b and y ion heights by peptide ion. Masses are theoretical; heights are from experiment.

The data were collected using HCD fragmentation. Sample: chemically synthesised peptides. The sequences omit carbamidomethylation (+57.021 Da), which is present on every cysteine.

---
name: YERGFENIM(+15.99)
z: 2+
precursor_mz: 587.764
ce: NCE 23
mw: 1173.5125
moz: [166.053, 279.137, 293.113, 393.180, 448.698, 505.241, 506.236, 522.223, 653.304, 782.347, 882.414, 896.390, 1009.474, 1011.456]
rel: [0.850, 0.240, 0.030, 0.070, 0.100, 0.100, 0.020, 0.030, 0.070, 0.160, 0.050, 0.500, 1.000, 0.020]
ion: ["y1", "y2", "b2", "y3", "b7^2+", "b8^2+", "b4", "y4", "b5", "b6", "y7", "b7", "b8", "y8"]

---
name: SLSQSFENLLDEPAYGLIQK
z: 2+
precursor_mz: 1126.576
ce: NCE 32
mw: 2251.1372
moz: [147.113, 201.123, 275.171, 288.155, 388.255, 416.214, 501.340, 503.246, 558.361, 650.314, 721.424, 779.357, 792.461, 889.514, 893.400, 1006.484, 1018.557, 1119.568, 1133.584, 1234.595, 1246.668, 1359.752, 1363.638, 1473.795, 1602.837, 1749.906, 1836.938]
rel: [0.060, 0.290, 0.240, 0.080, 0.310, 0.060, 0.130, 0.130, 0.560, 0.040, 0.330, 0.060, 0.060, 1.000, 0.040, 0.130, 0.320, 0.010, 0.470, 0.020, 0.490, 0.150, 0.010, 0.160, 0.100, 0.050, 0.050]
ion: ["y1", "b2", "y2", "b3", "y3", "b4", "y4", "b5", "y5", "b6", "y6", "b7", "y7", "y8", "b8", "b9", "y9", "b10", "y10", "b11", "y11", "y12", "b12", "y13", "y14", "y15", "y16"]

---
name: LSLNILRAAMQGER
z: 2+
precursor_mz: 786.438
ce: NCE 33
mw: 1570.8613
moz: [175.119, 201.123, 304.162, 314.207, 361.183, 428.250, 489.242, 516.274, 541.334, 572.816, 620.282, 629.838, 686.380, 691.319, 729.896, 762.356, 810.520, 881.557, 918.457, 952.594, 1083.634, 1211.693, 1397.757]
rel: [1.000, 0.340, 0.050, 0.040, 0.110, 0.290, 0.120, 0.090, 0.200, 0.130, 0.140, 0.060, 0.120, 0.230, 0.120, 0.540, 0.170, 0.050, 0.040, 0.110, 0.190, 0.140, 0.460]
ion: ["y1", "b2", "y2", "b3", "y3", "b4", "y4", "y9^2+", "b5", "y10^2+", "y5", "y11^2+", "y12^2+", "y6", "y13^2+", "y7", "b7", "b8", "y8", "b9", "b10", "b11", "b13"]

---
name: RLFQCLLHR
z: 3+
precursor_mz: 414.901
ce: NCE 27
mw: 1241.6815
moz: [156.593, 175.119, 213.135, 269.677, 270.192, 273.163, 312.178, 349.692, 353.179, 417.261, 425.262, 538.346, 543.797, 545.319, 698.377, 705.350, 818.434, 826.435, 931.518]
rel: [0.060, 0.210, 0.080, 0.040, 0.130, 0.160, 0.470, 0.060, 0.110, 0.360, 1.000, 0.370, 0.030, 0.550, 0.230, 0.320, 0.090, 0.020, 0.040]
ion: ["y2^2+", "y1", "y3^2+", "y4^2+", "b2", "b4^2+", "y2", "y5^2+", "b5^2+", "b3", "y3", "y4", "y8^2+", "b4", "y5", "b5", "b6", "y6", "b7"]

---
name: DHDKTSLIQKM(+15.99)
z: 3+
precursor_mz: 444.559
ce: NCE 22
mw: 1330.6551
moz: [166.053, 211.607, 253.093, 268.149, 294.148, 299.135, 324.691, 342.651, 368.120, 368.207, 399.193, 418.731, 422.207, 455.735, 482.778, 496.215, 519.764, 535.291, 540.292, 583.812, 597.263, 608.821, 648.375, 684.295, 735.407, 797.379, 836.455, 910.463, 1038.521]
rel: [0.347, 0.020, 0.469, 0.235, 0.245, 0.102, 0.112, 0.163, 0.082, 0.051, 0.531, 0.051, 0.796, 0.316, 0.061, 0.153, 0.082, 1.000, 0.775, 0.275, 0.102, 0.020, 0.163, 0.082, 0.092, 0.184, 0.020, 0.051, 0.051]
ion: ["y1", "y3^2+", "b2", "y4^2+", "y2", "b5^2+", "y5^2+", "b6^2+", "b3", "y6^2+", "b7^2+", "y7^2+", "y3", "b8^2+", "y8^2+", "b4", "b9^2+", "y4", "y9^2+", "b10^2+", "b5", "y10^2+", "y5", "b6", "y6", "b7", "y7", "b8", "b9"]

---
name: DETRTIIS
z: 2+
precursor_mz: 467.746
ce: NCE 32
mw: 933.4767
moz: [106.050, 219.134, 245.077, 251.616, 302.140, 502.226, 589.367, 603.273, 690.414, 716.357, 829.441]
rel: [0.210, 0.130, 0.090, 0.020, 0.050, 0.090, 0.030, 0.520, 0.200, 1.000, 0.200]
ion: ["y1", "y2", "b2", "b4^2+", "b5^2+", "b4", "y5", "b5", "y6", "b6", "b7"]

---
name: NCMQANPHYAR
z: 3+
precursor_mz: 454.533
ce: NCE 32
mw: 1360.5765
moz: [175.119, 246.156, 273.643, 275.081, 322.169, 379.191, 406.121, 409.219, 414.709, 478.738, 544.259, 546.278, 643.331, 757.374, 828.411, 956.470]
rel: [0.270, 0.150, 0.300, 0.310, 0.680, 0.100, 0.040, 0.530, 0.210, 0.160, 0.090, 0.270, 1.000, 0.370, 0.470, 0.150]
ion: ["y1", "y2", "y4^2+", "b2", "y5^2+", "y6^2+", "b3", "y3", "y7^2+", "y8^2+", "y9^2+", "y4", "y5", "y6", "y7", "y8"]

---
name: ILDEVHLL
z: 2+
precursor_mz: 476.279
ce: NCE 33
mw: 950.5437
moz: [132.102, 227.175, 245.186, 342.202, 354.190, 382.245, 419.737, 481.313, 570.313, 610.356, 707.372, 725.383, 820.456, 838.467]
rel: [0.130, 0.310, 0.100, 0.060, 0.030, 0.880, 0.020, 0.180, 0.020, 0.130, 0.340, 1.000, 0.040, 0.360]
ion: ["y1", "b2", "y2", "b3", "b6^2+", "y3", "y7^2+", "y4", "b5", "y5", "b6", "y6", "b7", "y7"]

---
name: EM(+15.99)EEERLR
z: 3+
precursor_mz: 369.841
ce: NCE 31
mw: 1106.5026
moz: [175.119, 222.656, 287.177, 288.203, 351.698, 416.220, 489.737]
rel: [0.170, 0.090, 0.340, 0.070, 0.280, 1.000, 0.070]
ion: ["y1", "y3^2+", "y4^2+", "y2", "y5^2+", "y6^2+", "y7^2+"]

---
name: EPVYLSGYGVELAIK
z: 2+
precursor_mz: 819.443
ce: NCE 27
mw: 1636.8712
moz: [147.113, 227.103, 260.197, 326.171, 331.234, 444.318, 489.234, 573.361, 575.329, 602.318, 656.861, 672.429, 689.350, 729.451, 746.372, 754.922, 892.514, 909.435, 949.535, 1036.567, 1149.651, 1194.568, 1312.715, 1378.689, 1411.783]
rel: [0.070, 0.040, 0.060, 0.060, 0.080, 0.080, 0.090, 0.070, 0.020, 0.070, 0.030, 0.020, 0.030, 0.200, 0.010, 0.050, 0.100, 0.010, 0.390, 1.000, 0.400, 0.020, 0.250, 0.010, 0.060]
ion: ["y1", "b2", "y2", "b3", "y3", "y4", "b4", "y5", "y11^2+", "b5", "y12^2+", "y6", "b6", "y7", "b7", "y14^2+", "y8", "b8", "y9", "y10", "y11", "b11", "y12", "b13", "y13"]

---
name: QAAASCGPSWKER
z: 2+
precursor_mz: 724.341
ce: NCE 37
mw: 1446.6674
moz: [175.119, 200.103, 271.140, 304.162, 401.714, 430.225, 432.257, 510.240, 553.756, 589.275, 618.336, 624.793, 660.312, 705.368, 802.421, 859.442, 1019.473, 1106.505, 1177.542, 1248.579, 1319.616]
rel: [0.360, 0.370, 0.390, 0.220, 0.050, 0.120, 0.220, 0.170, 0.140, 0.110, 0.130, 0.040, 0.240, 0.050, 0.540, 1.000, 0.650, 0.950, 0.560, 0.660, 0.040]
ion: ["y1", "b2", "b3", "y2", "y6^2+", "y7^2+", "y3", "y8^2+", "y9^2+", "y10^2+", "y4", "y11^2+", "y12^2+", "y5", "y6", "y7", "y8", "y9", "y10", "y11", "y12"]